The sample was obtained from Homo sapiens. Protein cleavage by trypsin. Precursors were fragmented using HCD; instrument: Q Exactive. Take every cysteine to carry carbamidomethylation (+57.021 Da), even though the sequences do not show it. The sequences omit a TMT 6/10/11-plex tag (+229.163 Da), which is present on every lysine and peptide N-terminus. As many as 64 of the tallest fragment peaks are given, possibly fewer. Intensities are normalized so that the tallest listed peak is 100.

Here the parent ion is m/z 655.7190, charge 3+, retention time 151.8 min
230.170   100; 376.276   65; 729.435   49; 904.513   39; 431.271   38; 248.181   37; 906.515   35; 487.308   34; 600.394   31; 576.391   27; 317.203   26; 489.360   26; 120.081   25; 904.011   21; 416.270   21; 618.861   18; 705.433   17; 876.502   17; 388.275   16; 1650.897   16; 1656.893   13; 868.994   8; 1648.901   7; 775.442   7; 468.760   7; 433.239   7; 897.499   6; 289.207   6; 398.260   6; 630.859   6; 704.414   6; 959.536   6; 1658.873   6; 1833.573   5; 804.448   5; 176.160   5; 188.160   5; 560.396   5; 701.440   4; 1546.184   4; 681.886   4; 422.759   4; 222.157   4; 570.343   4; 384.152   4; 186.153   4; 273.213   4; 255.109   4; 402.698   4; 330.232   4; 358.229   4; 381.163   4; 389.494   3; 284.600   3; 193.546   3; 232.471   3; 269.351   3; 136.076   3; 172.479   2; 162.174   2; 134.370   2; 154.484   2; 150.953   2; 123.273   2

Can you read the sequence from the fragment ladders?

Converting the precursor at m/z 655.7190 (3+) to neutral mass gives 1964.135 Da.

The y series goes from the C-terminus, and its starting value is water plus a proton (19.018):
y1 376.276: +357.258 = K(+229.16)
y2 489.360: +113.084 = L/I
y3 576.391: +87.031 = S
y4 705.433: +129.042 = E
End of the y ladder to MH+: 1259.71 = an open gap

b series read N-terminus first; origin at a proton (1.007):
b1 317.203: +316.196 = S with the terminal +229.16
b2 416.270: +99.067 = V
b3 487.308: +71.038 = A
b4 600.394: +113.086 = L/I
b5 729.435: +129.041 = E
b6 876.502: +147.067 = F

Between the cleavages of b 876.502 and y 705.433, by the precursor mass: 384.21 = an open gap

From these steps alone: SVALEF[gap 384.21]ESLK. L = Leu or Ile.

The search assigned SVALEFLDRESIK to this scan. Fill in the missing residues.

384.21: LDR, 384.212 by calculation
Whole peptide: calculated 1964.135 Da, measured 1964.135.

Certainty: almost certain, 99%
Peaks accounted for: 120.081 is immonium F, 230.170 is tag ion, 289.207 is a1, 317.203 is b1, 376.276 is y1, 388.275 is a2, 398.260 is b2-H2O, 416.270 is b2, 422.759 is y5-NH3 2+, 431.271 is y5 2+, 487.308 is b3, 489.360 is y2, 576.391 is y3, 600.394 is b4, 618.861 is y8 2+, 630.859 is b9 2+, 701.440 is a5, 705.433 is y4, 729.435 is b5, 775.442 is y11 2+, 876.502 is b6, 959.536 is y6-NH3